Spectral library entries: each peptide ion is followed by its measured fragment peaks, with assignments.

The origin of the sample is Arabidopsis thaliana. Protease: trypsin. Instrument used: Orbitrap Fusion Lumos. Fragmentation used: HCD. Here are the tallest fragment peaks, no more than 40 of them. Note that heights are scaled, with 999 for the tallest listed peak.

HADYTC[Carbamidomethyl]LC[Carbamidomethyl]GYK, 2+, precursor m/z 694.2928
129.065	151	?
129.102	733	y1-H2O
130.086	220	y1-NH3
133.042	148	Imm-C(cam)
136.075	409	Imm-Y
143.081	211	?
147.112	421	y1
169.133	134	?
175.118	251	?
181.108	585	a2
185.164	286	?
191.084	136	?
209.103	999	b2
213.159	180	?
240.098	170	?
250.118	181	?
274.187	175	?
306.119	209	b3-H2O
310.176	169	y2
324.129	252	b3
327.202	242	?
367.197	265	y3
373.219	209	?
456.256	152	?
527.227	401	y4
588.279	153	?
633.339	143	?
640.312	177	y5
662.358	198	?
706.398	242	?
748.273	176	b6
770.393	228	?
800.343	164	y6
834.454	169	?
901.388	207	y7
1000.499	141	?
1064.451	271	y8
1111.562	295	?
1179.477	595	y9
1250.515	486	y10
Confidence: 99%

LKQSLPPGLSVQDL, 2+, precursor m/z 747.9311
129.102	305	?
132.101	106	y1
136.075	302	?
178.354	132	?
199.180	266	?
201.122	113	?
228.134	97	?
242.186	114	b2
244.092	188	?
247.129	95	y2
249.159	133	?
329.182	133	internal QSL
343.161	209	internal VQD
357.177	262	y3-H2O
365.218	123	internal LPPG
375.187	99	y3
434.240	107	?
452.251	112	internal PPGLS
457.276	193	b4
467.260	119	?
485.272	148	?
504.248	94	?
542.367	103	a5
552.343	128	?
570.361	342	b5
619.297	145	?
679.377	169	?
693.366	101	?
750.339	123	?
794.406	282	?
808.389	110	?
828.448	184	y8
921.472	110	?
925.501	999	y9
950.454	211	?
1010.024	102	?
1021.502	143	?
1048.542	166	?
1135.600	107	?
1147.611	118	?
Confidence: 99%